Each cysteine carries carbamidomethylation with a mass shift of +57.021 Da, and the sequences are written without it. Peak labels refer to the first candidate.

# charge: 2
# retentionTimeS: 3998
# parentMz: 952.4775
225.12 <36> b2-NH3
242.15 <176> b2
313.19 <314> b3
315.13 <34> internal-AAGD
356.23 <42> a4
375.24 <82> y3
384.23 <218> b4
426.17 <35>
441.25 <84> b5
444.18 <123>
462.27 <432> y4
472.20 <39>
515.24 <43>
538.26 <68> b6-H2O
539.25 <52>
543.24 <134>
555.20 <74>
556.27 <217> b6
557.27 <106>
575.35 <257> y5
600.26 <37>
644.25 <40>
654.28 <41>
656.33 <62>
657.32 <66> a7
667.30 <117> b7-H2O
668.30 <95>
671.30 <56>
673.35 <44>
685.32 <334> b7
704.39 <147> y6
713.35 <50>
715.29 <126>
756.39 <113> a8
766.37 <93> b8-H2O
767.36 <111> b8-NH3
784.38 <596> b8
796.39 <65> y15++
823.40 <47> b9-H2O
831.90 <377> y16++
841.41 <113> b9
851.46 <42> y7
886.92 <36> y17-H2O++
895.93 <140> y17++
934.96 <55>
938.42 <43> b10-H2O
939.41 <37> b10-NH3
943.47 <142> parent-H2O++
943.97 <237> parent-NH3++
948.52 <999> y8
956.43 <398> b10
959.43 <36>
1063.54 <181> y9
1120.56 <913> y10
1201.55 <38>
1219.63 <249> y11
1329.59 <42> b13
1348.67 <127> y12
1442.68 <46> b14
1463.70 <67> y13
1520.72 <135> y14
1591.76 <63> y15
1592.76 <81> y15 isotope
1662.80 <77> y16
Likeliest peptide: LQAAGDEVGDPFEISTVR (prob. 0.99)
Modifications: none
Precursor mass error: +4.3 ppm
Matched intensity: 86%
Cleavages seen: 15 of 17
Neutral mass: 1902.940 Da
Stretches of unproven order: T16-R18

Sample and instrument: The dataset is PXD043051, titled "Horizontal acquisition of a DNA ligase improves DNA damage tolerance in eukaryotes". Species sampled: Adineta vaga. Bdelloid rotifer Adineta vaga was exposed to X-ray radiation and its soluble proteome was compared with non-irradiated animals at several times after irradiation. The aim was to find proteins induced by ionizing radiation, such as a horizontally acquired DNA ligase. Conditions of this sample: material: whole animal soluble protein extract. Digestion of the proteins employed trypsin. Instrument for these spectra: timsTOF Pro.